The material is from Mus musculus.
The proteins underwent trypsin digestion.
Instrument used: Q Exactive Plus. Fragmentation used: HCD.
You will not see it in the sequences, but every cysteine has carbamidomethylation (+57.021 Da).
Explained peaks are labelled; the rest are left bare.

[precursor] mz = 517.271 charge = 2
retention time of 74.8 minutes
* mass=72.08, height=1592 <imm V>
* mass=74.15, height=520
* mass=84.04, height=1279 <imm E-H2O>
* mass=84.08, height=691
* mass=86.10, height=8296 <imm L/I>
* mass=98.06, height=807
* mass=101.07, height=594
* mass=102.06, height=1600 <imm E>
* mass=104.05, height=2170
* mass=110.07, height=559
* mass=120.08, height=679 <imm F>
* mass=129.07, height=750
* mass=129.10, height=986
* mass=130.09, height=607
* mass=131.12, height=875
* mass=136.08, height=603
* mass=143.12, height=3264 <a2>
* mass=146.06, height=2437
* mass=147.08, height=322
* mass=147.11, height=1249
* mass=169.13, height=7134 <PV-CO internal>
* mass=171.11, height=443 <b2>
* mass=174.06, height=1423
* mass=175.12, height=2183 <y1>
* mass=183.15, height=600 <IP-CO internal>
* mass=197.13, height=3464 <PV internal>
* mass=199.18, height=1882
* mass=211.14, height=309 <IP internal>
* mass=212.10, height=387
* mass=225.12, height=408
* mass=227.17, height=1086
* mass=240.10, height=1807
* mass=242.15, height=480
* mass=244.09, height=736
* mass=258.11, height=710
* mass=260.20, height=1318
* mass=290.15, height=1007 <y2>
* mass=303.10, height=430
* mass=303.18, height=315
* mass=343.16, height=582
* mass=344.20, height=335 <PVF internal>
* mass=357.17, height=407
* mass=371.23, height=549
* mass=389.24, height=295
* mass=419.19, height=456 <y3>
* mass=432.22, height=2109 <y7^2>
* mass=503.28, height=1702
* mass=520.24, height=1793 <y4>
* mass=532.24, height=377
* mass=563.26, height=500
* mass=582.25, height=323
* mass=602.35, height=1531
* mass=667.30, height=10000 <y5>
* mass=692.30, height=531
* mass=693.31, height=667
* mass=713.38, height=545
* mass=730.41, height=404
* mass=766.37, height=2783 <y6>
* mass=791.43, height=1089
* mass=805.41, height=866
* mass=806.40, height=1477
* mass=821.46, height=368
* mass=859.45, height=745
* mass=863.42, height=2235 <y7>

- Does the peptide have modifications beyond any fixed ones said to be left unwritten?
  No, there is none to report.

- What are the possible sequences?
  GIPVFTEDR, confident